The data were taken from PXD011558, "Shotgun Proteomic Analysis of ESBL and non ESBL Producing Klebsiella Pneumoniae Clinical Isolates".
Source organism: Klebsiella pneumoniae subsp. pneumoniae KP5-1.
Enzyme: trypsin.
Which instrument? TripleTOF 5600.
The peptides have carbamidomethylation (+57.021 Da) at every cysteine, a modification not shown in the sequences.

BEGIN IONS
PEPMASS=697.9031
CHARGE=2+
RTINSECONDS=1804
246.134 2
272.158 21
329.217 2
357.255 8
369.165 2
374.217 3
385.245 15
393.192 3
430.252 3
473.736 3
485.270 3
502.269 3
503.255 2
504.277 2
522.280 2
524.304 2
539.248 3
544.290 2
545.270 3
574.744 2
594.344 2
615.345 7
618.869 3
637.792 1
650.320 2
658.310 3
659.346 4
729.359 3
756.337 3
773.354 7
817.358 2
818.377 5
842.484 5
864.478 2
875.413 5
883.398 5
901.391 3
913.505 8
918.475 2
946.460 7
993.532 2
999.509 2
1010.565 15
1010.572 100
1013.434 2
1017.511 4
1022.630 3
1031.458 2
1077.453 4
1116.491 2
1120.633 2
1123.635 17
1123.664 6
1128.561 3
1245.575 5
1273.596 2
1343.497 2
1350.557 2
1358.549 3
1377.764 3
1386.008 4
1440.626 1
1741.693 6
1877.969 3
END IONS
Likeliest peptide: SAILPANLIQAQR - confident
Modifications: none; Formula: C61H107N19O18; Calculated monoisotopic mass: 1393.8041 Da; Precursor error: -9.0 ppm; Bonds covered: 8 of 12; Protein: 6-phosphogluconate dehydrogenase, decarboxylating (gnd, A0A486NE56)
Identified fragments: 272.158 b(3), 374.217 y(3), 385.245 b(4), 502.269 y(4), 615.345 y(5), 618.869 y(11)++, 842.484 y(7), 913.505 y(8), 993.532 y(9)-NH3, 1010.572 y(9), 1123.664 y(10)